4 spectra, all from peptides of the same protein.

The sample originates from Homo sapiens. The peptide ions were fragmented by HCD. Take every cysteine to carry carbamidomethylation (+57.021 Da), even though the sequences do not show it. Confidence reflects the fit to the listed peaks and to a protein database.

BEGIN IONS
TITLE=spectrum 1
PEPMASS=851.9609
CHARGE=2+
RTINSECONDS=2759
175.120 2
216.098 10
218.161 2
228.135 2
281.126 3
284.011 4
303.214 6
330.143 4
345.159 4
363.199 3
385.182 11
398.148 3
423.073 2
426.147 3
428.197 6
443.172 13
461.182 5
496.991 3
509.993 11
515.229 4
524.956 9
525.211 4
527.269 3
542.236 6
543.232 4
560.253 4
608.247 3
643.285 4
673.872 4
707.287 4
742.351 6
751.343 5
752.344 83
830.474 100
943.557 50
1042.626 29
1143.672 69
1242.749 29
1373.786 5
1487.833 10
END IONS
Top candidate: SQGGMVTVIPATVVTSR
Probability: 99%
Matched peaks: y1 = 175.120, b2 = 216.098, b4 = 330.143, int. GGMV = 345.159, y3 = 363.199, b5-H2O = 443.172, b5 = 461.182, b6-H2O = 542.236, b6-NH3 = 543.232, b6 = 560.253, b7-H2O = 643.285, b8-H2O = 742.351, y8 = 830.474, y9 = 943.557, y10 = 1042.626, y11 = 1143.672, y12 = 1242.749, y13 = 1373.786, y15 = 1487.833

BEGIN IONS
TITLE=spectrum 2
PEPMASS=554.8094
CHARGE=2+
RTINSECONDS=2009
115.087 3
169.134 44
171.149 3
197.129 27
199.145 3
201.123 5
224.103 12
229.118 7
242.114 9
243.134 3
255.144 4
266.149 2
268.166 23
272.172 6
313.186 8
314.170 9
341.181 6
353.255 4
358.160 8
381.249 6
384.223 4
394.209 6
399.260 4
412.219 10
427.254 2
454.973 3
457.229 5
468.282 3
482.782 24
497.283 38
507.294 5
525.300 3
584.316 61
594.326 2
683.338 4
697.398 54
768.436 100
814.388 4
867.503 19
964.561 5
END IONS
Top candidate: GSPVALSPQPR
Probability: 99%
Matched peaks: int. PV-CO = 169.134, int. PV = 197.129, int. LS = 201.123, b3-H2O = 224.103, b3 = 242.114, y2-NH3 = 255.144, int. PVA = 268.166, y2 = 272.172, a4 = 313.186, b4 = 341.181, int. PVAL = 381.249, a5 = 384.223, b5-H2O = 394.209, b5 = 412.219, int. PVALS = 468.282, y9++ = 482.782, y4 = 497.283, b6-H2O = 507.294, b6 = 525.300, y5 = 584.316, b7-H2O = 594.326, y6 = 697.398, y7 = 768.436, y8 = 867.503, y9 = 964.561

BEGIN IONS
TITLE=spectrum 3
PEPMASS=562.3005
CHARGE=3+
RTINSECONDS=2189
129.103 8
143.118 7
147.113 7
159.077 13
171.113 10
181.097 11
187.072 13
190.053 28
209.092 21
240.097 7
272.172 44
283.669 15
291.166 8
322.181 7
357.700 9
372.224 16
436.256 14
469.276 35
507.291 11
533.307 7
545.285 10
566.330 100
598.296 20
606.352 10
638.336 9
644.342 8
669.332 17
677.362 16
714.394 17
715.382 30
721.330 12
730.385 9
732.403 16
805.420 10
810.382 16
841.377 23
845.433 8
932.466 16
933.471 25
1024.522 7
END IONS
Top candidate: QPPPLQAMQQPPPQK
Probability: 99%
Matched peaks: y1-H2O = 129.103, y1 = 147.113, b2-NH3 = 209.092, y5++ = 283.669, y3 = 372.224, int. PPLQ = 436.256, y4 = 469.276, int. PPLQA = 507.291, b5 = 533.307, y5 = 566.330, int. PPLQAM = 638.336, b6-NH3 = 644.342, y6-NH3 = 677.362, b7-H2O = 714.394, b7-NH3 = 715.382, y13++ = 730.385, b7 = 732.403, y7-NH3 = 805.420, b8-H2O = 845.433, y9 = 1024.522

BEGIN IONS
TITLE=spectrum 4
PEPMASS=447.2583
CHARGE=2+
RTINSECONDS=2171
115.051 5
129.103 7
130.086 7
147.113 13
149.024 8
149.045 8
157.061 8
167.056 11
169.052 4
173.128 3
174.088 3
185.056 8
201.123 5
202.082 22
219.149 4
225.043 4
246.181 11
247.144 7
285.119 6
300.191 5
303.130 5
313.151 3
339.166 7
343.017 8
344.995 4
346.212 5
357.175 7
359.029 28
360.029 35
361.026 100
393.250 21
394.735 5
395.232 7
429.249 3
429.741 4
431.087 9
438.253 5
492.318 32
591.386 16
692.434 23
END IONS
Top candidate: SNTVVFVK
Probability: 99%
Matched peaks: y1-H2O = 129.103, y1-NH3 = 130.086, y1 = 147.113, a2 = 174.088, b2-NH3 = 185.056, b2 = 202.082, y2 = 246.181, b3-H2O = 285.119, int. TVV = 300.191, b3 = 303.130, int. VVF = 346.212, y3 = 393.250, y7-H2O++ = 394.735, y7-NH3++ = 395.232, precursor-H2O++ = 438.253, y4 = 492.318, y5 = 591.386, y6 = 692.434

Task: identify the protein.
TOX high mobility group box family member 4 (TOX4, O94842).

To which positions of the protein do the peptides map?
SQGGMVTVIPATVVTSR (382-398), QPPPLQAMQQPPPQK (465-479), GSPVALSPQPR (561-571), SNTVVFVK (614-621).

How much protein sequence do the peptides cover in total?
51 of 621 residues, which is 8%.